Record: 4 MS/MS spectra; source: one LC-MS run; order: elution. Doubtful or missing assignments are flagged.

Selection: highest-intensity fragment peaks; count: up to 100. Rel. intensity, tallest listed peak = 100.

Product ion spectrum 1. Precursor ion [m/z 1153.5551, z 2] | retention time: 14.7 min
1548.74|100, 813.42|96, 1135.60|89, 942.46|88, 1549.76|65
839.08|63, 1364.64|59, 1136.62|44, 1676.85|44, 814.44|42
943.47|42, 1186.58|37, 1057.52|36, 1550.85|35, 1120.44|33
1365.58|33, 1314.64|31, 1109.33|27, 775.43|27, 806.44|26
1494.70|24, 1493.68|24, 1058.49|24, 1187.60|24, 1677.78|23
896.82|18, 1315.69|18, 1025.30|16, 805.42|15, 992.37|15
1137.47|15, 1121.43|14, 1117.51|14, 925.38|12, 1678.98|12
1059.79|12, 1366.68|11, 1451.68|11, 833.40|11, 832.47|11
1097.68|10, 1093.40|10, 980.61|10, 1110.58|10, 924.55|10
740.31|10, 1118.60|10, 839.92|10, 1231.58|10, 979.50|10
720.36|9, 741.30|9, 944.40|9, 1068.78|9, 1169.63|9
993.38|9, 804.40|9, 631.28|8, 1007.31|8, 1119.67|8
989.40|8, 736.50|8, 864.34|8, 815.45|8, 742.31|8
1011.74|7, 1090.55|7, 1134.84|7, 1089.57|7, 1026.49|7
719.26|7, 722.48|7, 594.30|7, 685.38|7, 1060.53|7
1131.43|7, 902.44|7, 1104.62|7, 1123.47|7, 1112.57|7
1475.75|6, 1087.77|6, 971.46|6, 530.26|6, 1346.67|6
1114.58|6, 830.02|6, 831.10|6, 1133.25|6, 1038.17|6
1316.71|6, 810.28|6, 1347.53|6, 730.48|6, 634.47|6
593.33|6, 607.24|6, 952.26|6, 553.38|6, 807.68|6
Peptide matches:
* IGNTEDGAPHKEDEPSVGQVAR - very high, 99%
Explained intensity: 56%
Taxon: Homo sapiens
Ion assignments:
- y14, 1548.74
- y8, 813.42
- y9, 942.46
- y14+i, 1549.76
- y16^2, 839.08
- b13, 1364.64
- y16, 1676.85
- y8+i, 814.44
- y9+i, 943.47
- y11, 1186.58
- y10, 1057.52
- b11, 1120.44
- b13+i, 1365.58
- y12, 1314.64
- b14+i, 1494.70
- b14, 1493.68
- y10+i, 1058.49
- y11+i, 1187.60
- y12+i, 1315.69
- b10, 992.37
- b11+i, 1121.43
- y9-NH3, 925.38
- y13, 1451.68
- y9-H2O, 924.55
- b8-H2O, 740.31
- b12-H2O, 1231.58
- y20^2, 1068.78
- b10+i, 993.38
- b14-H2O, 1475.75
- y5, 530.26
- b13-H2O, 1346.67
- a8, 730.48

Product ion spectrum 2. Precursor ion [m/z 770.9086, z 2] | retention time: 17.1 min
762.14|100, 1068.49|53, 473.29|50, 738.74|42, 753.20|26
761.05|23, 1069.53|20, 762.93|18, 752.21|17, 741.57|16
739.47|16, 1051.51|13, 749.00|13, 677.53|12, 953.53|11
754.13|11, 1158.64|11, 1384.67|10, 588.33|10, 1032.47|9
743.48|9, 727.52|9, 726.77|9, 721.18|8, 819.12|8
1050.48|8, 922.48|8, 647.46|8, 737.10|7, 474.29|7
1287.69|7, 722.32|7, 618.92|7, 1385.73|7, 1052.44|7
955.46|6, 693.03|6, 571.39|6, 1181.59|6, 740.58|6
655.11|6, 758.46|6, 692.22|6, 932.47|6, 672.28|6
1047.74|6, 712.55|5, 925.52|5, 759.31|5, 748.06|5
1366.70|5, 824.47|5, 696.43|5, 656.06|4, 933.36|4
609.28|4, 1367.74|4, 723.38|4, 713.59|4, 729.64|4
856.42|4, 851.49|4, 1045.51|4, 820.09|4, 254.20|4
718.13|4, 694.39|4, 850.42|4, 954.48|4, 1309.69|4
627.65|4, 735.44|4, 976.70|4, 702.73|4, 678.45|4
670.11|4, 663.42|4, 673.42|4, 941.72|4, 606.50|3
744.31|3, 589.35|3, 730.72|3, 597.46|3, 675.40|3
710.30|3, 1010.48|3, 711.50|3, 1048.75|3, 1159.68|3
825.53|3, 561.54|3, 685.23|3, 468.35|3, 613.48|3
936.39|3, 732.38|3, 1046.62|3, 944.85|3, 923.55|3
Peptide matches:
* RPELLTNEDLQGR - very high, 99%
Explained intensity: 43%
Taxon: Homo sapiens
Ion assignments:
- p-H2O^2, 762.14
- b9, 1068.49
- y4, 473.29
- b9+i, 1069.53
- b9-NH3, 1051.51
- b8, 953.53
- y10, 1158.64
- y12, 1384.67
- y5, 588.33
- b9-H2O, 1050.48
- y4+i, 474.29
- y11, 1287.69
- y12+i, 1385.73
- b9-NH3+i, 1052.44
- b10, 1181.59
- y8, 932.47
- a8, 925.52
- b7, 824.47
- y8+i, 933.36
- y9, 1045.51
- b2, 254.20
- b8+i, 954.48
- b11, 1309.69
- y5+i, 589.35
- y10+i, 1159.68
- b7+i, 825.53
- a4, 468.35
- b8-NH3, 936.39
- y9+i, 1046.62

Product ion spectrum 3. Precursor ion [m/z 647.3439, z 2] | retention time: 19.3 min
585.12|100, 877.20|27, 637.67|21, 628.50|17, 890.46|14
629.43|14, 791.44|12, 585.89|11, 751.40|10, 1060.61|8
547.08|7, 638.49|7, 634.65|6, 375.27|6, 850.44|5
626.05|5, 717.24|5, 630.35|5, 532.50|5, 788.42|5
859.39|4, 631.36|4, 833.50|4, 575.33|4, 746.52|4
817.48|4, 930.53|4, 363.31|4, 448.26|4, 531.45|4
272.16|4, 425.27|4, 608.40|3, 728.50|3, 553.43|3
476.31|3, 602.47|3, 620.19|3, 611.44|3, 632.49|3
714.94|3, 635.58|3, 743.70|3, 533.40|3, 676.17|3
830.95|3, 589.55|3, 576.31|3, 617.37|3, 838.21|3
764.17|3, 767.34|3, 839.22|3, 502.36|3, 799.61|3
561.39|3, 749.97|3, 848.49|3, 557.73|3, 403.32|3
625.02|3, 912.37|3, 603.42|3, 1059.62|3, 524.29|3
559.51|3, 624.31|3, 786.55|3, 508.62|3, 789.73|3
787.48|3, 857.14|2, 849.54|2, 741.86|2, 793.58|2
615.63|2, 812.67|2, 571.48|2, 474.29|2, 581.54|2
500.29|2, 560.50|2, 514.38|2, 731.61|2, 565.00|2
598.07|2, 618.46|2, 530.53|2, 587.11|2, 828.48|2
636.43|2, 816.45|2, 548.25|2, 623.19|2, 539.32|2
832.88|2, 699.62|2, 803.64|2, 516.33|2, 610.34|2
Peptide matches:
* ATVYAQLVESGR - high, 90%
Explained intensity: 4%
Taxon: Homo sapiens
Ion assignments:
- y7, 788.42
- y8, 859.39
- y4, 448.26
- b3, 272.16
- b8-H2O, 828.48

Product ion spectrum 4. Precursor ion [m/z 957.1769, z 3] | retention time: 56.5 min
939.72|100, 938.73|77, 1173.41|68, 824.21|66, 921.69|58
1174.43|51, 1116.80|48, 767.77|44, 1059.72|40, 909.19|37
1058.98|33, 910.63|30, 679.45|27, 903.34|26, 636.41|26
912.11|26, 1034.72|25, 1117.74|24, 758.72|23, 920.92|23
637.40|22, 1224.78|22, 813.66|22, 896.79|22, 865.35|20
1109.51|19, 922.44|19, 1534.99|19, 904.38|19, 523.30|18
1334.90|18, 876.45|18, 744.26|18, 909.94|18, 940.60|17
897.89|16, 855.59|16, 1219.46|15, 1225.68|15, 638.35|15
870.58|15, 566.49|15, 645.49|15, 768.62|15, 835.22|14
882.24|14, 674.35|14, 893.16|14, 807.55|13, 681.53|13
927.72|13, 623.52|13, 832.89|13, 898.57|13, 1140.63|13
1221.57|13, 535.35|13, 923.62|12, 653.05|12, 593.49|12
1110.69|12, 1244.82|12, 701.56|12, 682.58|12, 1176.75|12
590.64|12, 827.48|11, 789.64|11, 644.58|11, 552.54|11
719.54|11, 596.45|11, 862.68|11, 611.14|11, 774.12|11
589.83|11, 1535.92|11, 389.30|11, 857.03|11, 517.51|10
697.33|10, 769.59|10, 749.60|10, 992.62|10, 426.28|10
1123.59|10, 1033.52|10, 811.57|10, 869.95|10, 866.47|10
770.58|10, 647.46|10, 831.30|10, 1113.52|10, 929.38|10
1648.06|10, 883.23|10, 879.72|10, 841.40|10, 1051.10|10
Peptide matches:
* LSTGIALIGEPAVIFLDEPSTGMDPVAR - low, 40%
* another sequence or form - low, 60%
Ion assignments:
- y15^2, 824.21
- y14^2, 767.77
- y17^2, 909.19
- b12, 1123.59
- y20^2, 1051.10

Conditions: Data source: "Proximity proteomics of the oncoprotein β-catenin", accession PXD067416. The sample was taken from Homo sapiens. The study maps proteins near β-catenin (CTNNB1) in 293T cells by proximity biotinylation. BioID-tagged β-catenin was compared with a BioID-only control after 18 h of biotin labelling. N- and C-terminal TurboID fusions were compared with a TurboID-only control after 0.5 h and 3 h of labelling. Experimental condition: strain: HEK293T; material: cells, streptavidin pull-down of biotinylated proteins; treatment: biotin; dose: 50 µM biotin; time: 18 h biotin labelling; medium: DMEM with 10% fetal bovine serum. The peptides come from proteins digested with trypsin. Acquisition: CID on LTQ Orbitrap Velos. Fragment masses are of low resolution, good to about 0.5 m/z.